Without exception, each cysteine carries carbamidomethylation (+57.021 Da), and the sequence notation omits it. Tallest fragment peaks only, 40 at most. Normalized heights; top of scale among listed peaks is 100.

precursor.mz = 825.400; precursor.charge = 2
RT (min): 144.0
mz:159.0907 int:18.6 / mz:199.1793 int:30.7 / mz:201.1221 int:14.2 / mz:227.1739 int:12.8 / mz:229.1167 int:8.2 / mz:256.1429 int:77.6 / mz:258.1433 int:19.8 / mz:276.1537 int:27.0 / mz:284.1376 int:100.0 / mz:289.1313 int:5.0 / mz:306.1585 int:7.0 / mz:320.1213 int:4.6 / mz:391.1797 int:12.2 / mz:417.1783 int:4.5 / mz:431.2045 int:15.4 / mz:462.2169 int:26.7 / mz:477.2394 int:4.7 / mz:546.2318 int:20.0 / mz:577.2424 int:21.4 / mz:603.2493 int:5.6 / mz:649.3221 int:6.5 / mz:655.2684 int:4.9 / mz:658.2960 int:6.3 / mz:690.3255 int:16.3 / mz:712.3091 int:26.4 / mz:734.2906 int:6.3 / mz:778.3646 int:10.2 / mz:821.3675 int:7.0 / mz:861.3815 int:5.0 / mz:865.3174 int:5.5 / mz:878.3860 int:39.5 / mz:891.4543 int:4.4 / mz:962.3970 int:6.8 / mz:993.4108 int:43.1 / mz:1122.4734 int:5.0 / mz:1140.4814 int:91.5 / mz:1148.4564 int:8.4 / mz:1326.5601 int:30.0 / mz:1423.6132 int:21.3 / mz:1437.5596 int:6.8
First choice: LLPWFDGMLDADEK, 0.99
Elemental formula: C76H112N16O23S
Share of listed intensity explained: 90%
Bonds covered: 11 of 13
Measured neutral mass: 1648.785 Da
Order not fixed by the main ion series: E13-K14
Peak labels:
mz:159.0907 int:18.6 [imm(W)] / mz:199.1793 int:30.7 [a2] / mz:201.1221 int:14.2 [int LD-CO] / mz:227.1739 int:12.8 [b2] / mz:229.1167 int:8.2 [int LD] / mz:256.1429 int:77.6 [int PW-CO] / mz:258.1433 int:19.8 [y2-H2O] / mz:276.1537 int:27.0 [y2] / mz:284.1376 int:100.0 [int PW] / mz:289.1313 int:5.0 [?] / mz:306.1585 int:7.0 [?] / mz:320.1213 int:4.6 [int FDG] / mz:391.1797 int:12.2 [y3] / mz:417.1783 int:4.5 [int DGML] / mz:431.2045 int:15.4 [int PWF] / mz:462.2169 int:26.7 [y4] / mz:477.2394 int:4.7 [?] / mz:546.2318 int:20.0 [int PWFD] / mz:577.2424 int:21.4 [y5] / mz:603.2493 int:5.6 [int PWFDG] / mz:649.3221 int:6.5 [?] / mz:655.2684 int:4.9 [y11-NH3²⁺] / mz:658.2960 int:6.3 [?] / mz:690.3255 int:16.3 [y6] / mz:712.3091 int:26.4 [y12²⁺] / mz:734.2906 int:6.3 [int PWFDGM] / mz:778.3646 int:10.2 [?] / mz:821.3675 int:7.0 [y7] / mz:861.3815 int:5.0 [?] / mz:865.3174 int:5.5 [?] / mz:878.3860 int:39.5 [y8] / mz:891.4543 int:4.4 [?] / mz:962.3970 int:6.8 [?] / mz:993.4108 int:43.1 [y9] / mz:1122.4734 int:5.0 [y10-H2O] / mz:1140.4814 int:91.5 [y10] / mz:1148.4564 int:8.4 [?] / mz:1326.5601 int:30.0 [y11] / mz:1423.6132 int:21.3 [y12] / mz:1437.5596 int:6.8 [?]

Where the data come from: Peptides were generated by digestion with trypsin. Source instrument: Q Exactive.